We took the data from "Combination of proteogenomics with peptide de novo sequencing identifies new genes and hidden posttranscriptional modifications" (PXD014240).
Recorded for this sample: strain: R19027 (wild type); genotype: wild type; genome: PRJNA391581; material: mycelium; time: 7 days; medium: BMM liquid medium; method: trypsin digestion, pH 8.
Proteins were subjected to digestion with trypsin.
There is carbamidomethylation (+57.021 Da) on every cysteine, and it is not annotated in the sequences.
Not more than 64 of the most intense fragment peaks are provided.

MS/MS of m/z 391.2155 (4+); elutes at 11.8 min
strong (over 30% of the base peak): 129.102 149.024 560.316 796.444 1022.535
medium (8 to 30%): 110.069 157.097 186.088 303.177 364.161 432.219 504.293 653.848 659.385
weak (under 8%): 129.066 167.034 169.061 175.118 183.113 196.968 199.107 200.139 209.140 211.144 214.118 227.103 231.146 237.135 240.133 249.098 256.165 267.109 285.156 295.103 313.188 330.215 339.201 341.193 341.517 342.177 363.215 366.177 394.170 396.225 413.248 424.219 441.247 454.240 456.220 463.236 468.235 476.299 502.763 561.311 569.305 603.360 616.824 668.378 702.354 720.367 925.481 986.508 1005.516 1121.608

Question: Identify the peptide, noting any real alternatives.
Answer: VGVGQVPEHVKEQR, probability 99%

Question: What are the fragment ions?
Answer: 110.069 = imm. H | 129.102 = a(2) | 157.097 = b(2) | 175.118 = y(1) | 186.088 = int. GQ | 199.107 = int. PE-CO | 209.140 = int. HV-CO | 214.118 = int. GVG | 227.103 = int. PE | 237.135 = int. HV | 249.098 = int. EH-H2O | 256.165 = b(3) | 267.109 = int. EH | 285.156 = int. VGQ | 303.177 = y(2) | 313.188 = b(4) | 341.517 = y(8)^3 | 342.177 = int. GVGQ | 364.161 = int. PEH | 366.177 = int. EHV | 413.248 = a(5) | 424.219 = b(5)-NH3 | 432.219 = y(3) | 441.247 = b(5) | 454.240 = y(7)-H2O^2 | 502.763 = y(8)-H2O^2 | 560.316 = y(4) | 561.311 = y(9)^2 | 616.824 = y(10)-NH3^2 | 653.848 = y(11)^2 | 659.385 = y(5) | 720.367 = int. PEHVKE | 796.444 = y(6) | 925.481 = y(7) | 1005.516 = y(8)-NH3 | 1022.535 = y(8) | 1121.608 = y(9)
Likely co-fragmented peptide: RYAIVIDHGK, charge 3, m/z 391.22; its peaks: 341.193 = y(3) | 456.220 = y(4) | 504.293 = b(4) | 569.305 = y(5) | 603.360 = b(5) | 668.378 = y(6)